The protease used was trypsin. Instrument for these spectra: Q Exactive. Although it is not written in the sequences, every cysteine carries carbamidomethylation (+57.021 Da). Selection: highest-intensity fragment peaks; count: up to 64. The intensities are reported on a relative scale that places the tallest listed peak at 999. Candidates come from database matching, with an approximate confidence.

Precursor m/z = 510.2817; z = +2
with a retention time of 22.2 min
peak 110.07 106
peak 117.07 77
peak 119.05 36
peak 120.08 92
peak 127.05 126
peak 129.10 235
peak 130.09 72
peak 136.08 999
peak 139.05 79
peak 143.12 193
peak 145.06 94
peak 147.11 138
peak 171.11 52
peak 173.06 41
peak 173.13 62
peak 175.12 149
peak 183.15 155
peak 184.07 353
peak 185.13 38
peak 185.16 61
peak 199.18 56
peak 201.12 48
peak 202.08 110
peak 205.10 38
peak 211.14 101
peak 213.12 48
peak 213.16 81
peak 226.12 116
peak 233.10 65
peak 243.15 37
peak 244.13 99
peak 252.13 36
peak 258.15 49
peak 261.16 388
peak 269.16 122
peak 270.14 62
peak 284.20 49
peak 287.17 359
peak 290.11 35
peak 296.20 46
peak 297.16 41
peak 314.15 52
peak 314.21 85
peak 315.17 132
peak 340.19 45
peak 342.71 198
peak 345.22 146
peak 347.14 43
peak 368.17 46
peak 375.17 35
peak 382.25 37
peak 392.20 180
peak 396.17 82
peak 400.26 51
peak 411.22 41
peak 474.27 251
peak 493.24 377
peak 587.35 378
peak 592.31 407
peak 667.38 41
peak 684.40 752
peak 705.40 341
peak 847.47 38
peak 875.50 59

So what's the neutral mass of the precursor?
Mass (neutral) 1018.549 Da, computed as (m/z − 1.00728) × 2.

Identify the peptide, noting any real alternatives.
GSGLIVTMNK - firm

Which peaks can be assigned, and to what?
592.31 y5; 261.16 y2; 493.24 y4; 287.17 a4; 184.07 b3-H2O; 705.40 y6; 129.10 y1-H2O; 392.20 y3; 147.11 y1; 315.17 b4; 127.05 b2-H2O; 202.08 b3; 244.13 y2-NH3; 145.06 b2; 314.21 internal IVT; 117.07 a2; 130.09 y1-NH3; 875.50 y8; 258.15 internal SGL; 284.20 internal GLI; 296.20 internal IVT-H2O; 347.14 internal TMN; 297.16 b4-H2O; 243.15 y2-H2O; 375.17 y3-NH3

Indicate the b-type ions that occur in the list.
b2, b3 and b4.

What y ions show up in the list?
y1, y2, y3, y4, y5, y6 and y8.